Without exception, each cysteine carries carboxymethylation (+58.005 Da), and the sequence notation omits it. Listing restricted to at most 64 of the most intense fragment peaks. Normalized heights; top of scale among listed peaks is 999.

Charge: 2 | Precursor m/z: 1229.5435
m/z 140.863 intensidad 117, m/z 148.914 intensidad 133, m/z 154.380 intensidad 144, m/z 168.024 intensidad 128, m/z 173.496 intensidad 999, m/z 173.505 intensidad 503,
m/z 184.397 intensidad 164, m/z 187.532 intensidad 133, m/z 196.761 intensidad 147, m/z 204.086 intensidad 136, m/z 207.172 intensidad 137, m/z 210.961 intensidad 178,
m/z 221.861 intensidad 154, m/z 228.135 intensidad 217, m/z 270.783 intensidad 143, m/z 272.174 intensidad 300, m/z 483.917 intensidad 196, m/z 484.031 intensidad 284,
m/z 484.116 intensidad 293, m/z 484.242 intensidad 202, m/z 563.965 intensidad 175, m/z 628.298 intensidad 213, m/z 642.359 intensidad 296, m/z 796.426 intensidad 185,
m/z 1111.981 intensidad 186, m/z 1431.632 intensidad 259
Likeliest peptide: NLEEAAAAEQGGGCDQVDSSPVPR
Est. probability: 60%
Annotation: 228.135 = b2+, 272.174 = y2+, 628.298 = b6+, 642.359 = y6+, 1431.632 = y14+

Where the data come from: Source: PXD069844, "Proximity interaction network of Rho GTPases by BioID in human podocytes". Species: Homo sapiens. Doxycycline-induced BirA-Rho GTPase, 50 uM biotin 16 h, RIPA lysis, streptavidin pulldown, gel stacking band, trypsin digestion, nanoLC 3 h gradient, Orbitrap Fusion HCD, Mascot search. Recorded for this sample: material: immortalized podocytes, streptavidin pulldown; treatment: BioID bait Cdc42; genotype: wild type. The sample was digested using trypsin. Data acquired on Orbitrap Fusion.